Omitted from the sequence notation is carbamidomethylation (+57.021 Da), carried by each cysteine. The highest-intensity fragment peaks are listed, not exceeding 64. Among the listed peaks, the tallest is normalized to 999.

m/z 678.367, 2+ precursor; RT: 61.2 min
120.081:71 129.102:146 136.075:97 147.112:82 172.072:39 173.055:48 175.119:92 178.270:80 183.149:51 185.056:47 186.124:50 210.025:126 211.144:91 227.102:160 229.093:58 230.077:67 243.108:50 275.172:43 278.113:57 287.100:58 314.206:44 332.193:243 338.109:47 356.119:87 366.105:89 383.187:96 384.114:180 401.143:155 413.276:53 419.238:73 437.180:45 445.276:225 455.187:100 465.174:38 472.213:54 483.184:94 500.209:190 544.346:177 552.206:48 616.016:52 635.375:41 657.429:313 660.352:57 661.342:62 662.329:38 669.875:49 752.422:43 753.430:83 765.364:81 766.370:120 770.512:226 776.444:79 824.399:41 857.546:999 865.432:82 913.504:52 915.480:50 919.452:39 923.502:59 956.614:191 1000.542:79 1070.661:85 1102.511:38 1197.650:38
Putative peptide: GGGAISHMLLPFR
Probability correct: 0.90
Modified residues: none | Formula: C61H98N18O15S | Calculated monoisotopic mass: 1354.7180 Da | Protein: Epimerase family protein SDR39U1 (Sdr39u1, Q5M8N4) | Position in protein: 164-176 | Organism: Mus musculus | Residues whose order the peaks leave open: M8-L9, P11-F12
Peak labels:
- y1, 175.12
- y3, 419.24
- y6, 776.44
- y7, 913.50
- y8, 1000.54
- b3, 172.07
- b4, 243.11
- b9, 824.40
- immonium F, 120.08

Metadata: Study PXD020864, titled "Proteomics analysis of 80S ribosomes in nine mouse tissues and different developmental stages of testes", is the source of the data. Biological source: Mus musculus. Sample conditions: material: kidney; time: adult; extract: 80S ribosome (monosome) proteins. The peptides come from proteins digested with trypsin. Spectra were acquired by HCD fragmentation; the instrument was Orbitrap Fusion Lumos.